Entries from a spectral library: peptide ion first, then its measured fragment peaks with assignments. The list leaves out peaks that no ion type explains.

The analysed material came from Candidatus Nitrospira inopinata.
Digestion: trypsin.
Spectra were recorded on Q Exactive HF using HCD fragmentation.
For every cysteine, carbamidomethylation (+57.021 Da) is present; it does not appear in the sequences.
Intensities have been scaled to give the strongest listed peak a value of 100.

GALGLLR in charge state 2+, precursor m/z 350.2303
86.097 100 imm L/I
101.072 27 a2
129.066 13 b2
143.118 2 LG-CO internal
158.093 2 y1-NH3
171.113 4 LG internal
175.119 15 y1
242.150 2 b3
271.177 5 y2-NH3
284.198 3 LGL internal
286.200 4 y5++
288.203 6 y2
299.171 1 b4
341.224 2 precursor-H2O++
384.260 1 y3-NH3
401.288 9 y3
441.282 3 y4-NH3
458.309 70 y4
554.367 1 y5-NH3
571.393 22 y5
Conf.: near certain

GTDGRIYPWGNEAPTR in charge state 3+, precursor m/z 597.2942
136.076 36 imm Y
175.119 30 y1
256.145 19 PW-CO internal
284.140 22 PW internal
356.194 19 y3-NH3
373.220 49 y3
430.718 15 b8++
444.258 65 y4
487.227 20 b5
572.317 11 a6
573.300 24 y5
600.312 15 b6
687.343 29 y6
727.339 22 y7-NH3
735.380 29 a7
744.365 100 y7
763.375 66 b7
816.401 18 y14++
930.444 25 y8
1027.499 16 y9
1103.529 10 b10
Conf.: near certain

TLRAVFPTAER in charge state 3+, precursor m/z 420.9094
120.081 100 imm F
171.113 8 AV internal
175.119 31 y1
187.145 7 a2
287.153 24 y5++
304.162 5 y2
371.241 9 b3
375.199 18 y3
414.283 5 a4
442.278 16 b4
476.247 36 y4
513.352 31 a5
541.347 57 b5
555.290 30 y5-H2O
573.300 55 y5
660.420 22 a6
688.415 30 b6
Conf.: near certain

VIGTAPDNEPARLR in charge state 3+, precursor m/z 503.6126
141.066 3 GT-H2O internal
159.077 2 GT internal
175.119 14 y1
185.165 52 a2
213.088 2 PD internal
213.160 9 b2
288.204 2 y2
306.701 5 y5++
428.244 36 y7++
456.174 2 PDNE internal
525.771 8 y9-NH3++
534.284 29 y9++
561.291 3 y10-NH3++
569.803 12 y10++
595.368 7 y5-NH3
612.395 8 y5
620.327 7 y11++
639.832 15 y12-H2O++
648.837 100 y12++
696.372 2 y13-H2O++
705.380 10 y13++
838.454 2 y7-NH3
1050.533 4 y9-NH3
1067.560 2 y9
Conf.: near certain